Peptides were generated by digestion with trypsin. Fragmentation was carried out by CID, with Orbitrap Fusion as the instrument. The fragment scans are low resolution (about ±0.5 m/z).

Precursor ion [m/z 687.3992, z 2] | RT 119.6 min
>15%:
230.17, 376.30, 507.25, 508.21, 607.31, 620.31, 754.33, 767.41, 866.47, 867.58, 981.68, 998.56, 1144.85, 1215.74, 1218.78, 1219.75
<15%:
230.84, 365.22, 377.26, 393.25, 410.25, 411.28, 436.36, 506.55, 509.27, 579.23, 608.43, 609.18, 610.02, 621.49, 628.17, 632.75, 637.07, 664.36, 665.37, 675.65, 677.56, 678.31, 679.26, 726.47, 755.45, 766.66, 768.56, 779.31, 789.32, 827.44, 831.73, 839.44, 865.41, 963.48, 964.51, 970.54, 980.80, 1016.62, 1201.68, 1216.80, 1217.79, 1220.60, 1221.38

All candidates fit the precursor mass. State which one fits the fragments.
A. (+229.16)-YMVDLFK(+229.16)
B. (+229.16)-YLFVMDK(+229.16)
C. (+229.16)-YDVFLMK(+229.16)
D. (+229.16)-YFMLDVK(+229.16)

C, peptide (+229.16)-YDVFLMK(+229.16). For the b and y ions, the match counts are 4 for A, 5 for B, 11 for C and 4 for D.

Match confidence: 0.99
Peak annotations:
365.22	a_1
376.30	y_1
377.26	y_1 13C
393.25	b_1
507.25	y_2
508.21	b_2
509.27	b_2 13C
579.23	a_3
607.31	b_3
608.43	b_3 13C
620.31	y_3
621.49	y_3 13C
678.31	prec-H2O++
726.47	a_4
754.33	b_4
755.45	b_4 13C
767.41	y_4
768.56	y_4 13C
839.44	a_5
866.47	y_5
867.58	y_5 13C
963.48	y_6-H2O
981.68	y_6
998.56	b_6